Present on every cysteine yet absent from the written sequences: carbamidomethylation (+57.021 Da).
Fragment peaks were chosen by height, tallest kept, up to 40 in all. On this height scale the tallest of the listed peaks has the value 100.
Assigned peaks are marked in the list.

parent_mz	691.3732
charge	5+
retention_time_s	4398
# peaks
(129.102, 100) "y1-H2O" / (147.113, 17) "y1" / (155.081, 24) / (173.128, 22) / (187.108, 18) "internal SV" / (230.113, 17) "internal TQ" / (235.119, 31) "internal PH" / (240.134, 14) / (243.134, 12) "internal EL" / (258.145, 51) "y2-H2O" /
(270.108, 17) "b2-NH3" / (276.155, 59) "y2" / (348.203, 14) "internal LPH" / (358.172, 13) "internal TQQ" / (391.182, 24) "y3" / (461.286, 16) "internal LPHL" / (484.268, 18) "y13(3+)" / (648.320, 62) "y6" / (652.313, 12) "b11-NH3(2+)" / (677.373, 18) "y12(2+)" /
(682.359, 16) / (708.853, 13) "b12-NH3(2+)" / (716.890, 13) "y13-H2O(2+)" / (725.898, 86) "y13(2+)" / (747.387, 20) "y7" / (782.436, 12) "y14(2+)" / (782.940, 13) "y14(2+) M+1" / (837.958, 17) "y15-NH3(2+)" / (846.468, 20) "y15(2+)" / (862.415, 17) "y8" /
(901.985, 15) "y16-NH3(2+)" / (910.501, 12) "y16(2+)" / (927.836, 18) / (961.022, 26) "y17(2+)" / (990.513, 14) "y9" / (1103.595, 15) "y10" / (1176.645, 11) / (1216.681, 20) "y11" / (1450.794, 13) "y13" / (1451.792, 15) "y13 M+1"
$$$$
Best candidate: [Carbamyl]-KDSLSVNEFKELVTQQLPHLLKDVGSLDEK
Probability: 99%
PTMs: carbamylation on the N-terminus; Molecular formula: C152H250N40O51; Share of listed intensity explained: 89%; Bond coverage: 15 of 29; Protein: Protein S100-A13 (S100A13, Q99584); Protein's organism: Homo sapiens; Precursor neutral mass: 3451.830 Da

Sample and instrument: The biological material was derived from Homo sapiens. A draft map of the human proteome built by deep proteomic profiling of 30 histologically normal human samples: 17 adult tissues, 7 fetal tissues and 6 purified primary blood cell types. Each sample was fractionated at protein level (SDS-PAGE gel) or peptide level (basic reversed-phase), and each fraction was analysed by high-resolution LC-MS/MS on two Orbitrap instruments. The sample: clinical group: histologically normal; time: fetal; material: testis; extract: basic reversed-phase peptide fractionation; method: basic reversed-phase fractionation, LTQ Orbitrap Elite; fraction: 01. Protease: trypsin. The method of fragmentation was HCD.